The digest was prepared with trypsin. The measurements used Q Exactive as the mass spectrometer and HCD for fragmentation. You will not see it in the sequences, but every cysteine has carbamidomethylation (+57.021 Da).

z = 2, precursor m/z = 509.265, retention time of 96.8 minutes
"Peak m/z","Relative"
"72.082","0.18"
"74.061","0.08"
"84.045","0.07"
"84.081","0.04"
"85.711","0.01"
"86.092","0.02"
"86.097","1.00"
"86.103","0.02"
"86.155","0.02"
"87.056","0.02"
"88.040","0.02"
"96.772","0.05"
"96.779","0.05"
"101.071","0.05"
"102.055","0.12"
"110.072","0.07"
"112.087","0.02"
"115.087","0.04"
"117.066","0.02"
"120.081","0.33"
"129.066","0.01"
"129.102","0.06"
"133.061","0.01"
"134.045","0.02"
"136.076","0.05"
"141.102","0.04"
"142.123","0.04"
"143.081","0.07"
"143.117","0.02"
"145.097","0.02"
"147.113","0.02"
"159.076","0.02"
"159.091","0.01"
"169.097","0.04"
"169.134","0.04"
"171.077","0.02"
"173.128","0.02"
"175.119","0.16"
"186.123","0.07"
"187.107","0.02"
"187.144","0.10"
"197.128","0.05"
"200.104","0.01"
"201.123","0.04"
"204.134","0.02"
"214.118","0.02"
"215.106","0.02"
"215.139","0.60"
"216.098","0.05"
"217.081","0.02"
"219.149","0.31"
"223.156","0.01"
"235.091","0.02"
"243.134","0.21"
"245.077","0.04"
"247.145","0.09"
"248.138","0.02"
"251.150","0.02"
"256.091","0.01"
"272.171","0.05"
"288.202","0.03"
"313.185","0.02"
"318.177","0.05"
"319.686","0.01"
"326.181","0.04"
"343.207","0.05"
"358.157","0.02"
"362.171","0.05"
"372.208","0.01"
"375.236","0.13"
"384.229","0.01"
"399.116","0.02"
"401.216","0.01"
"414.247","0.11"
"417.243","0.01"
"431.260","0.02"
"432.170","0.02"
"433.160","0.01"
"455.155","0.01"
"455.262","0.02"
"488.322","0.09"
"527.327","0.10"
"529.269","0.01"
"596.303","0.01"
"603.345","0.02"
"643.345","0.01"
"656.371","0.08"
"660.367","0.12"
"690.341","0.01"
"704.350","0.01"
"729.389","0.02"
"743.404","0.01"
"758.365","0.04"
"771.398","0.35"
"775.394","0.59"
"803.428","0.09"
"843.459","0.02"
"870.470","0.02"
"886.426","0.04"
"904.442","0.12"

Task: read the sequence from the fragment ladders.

Neutral mass 1016.515 Da (precursor m/z 509.265, 2+).

Reading the y ions from the C-terminus, with water plus a proton (19.018) as the start:
y1 175.119: +156.101 = R
y2 288.202: +113.083 = L/I
y3 375.236: +87.034 = S
y4 488.322: +113.086 = L/I
y5 603.345: +115.023 = D
y6 660.367: +57.022 = G
y7 775.394: +115.027 = possibly D
y8 904.442: +129.048 = E
From the final y ion to the full peptide (MH+): 113.08 = L/I

b series read N-terminus first; origin at a proton (1.007):
b2 243.134: +242.127 = tentatively E + L/I, or K + N, order unknown
b3 358.157: +115.023 = possibly D

Combined: LE[115.023]GDLSLR. These steps give only the mass of each gap. Any L could be I.

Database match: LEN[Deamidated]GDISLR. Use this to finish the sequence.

115.023: N[Deamidated], 115.027 by calculation
The peptide's calculated mass is 1016.514 Da.

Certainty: 99%
Peak labels: imm L/I 86.097; a2 215.139; y7 775.394; b2 243.134; y1 175.119; y3 375.236; imm E 102.055; y8 904.442; y6 660.367; y4 488.322; imm E-H2O 84.045; y8-H2O 886.426; y7-NH3 758.365; internal IS 201.123; internal EN[Deamidated] 245.077; y2 288.202; y5 603.345; imm D 88.040; internal IS-CO 173.128; imm R-NH3 112.087; b3 358.157; internal EN[Deamidated]-CO 217.081; y6-NH3 643.345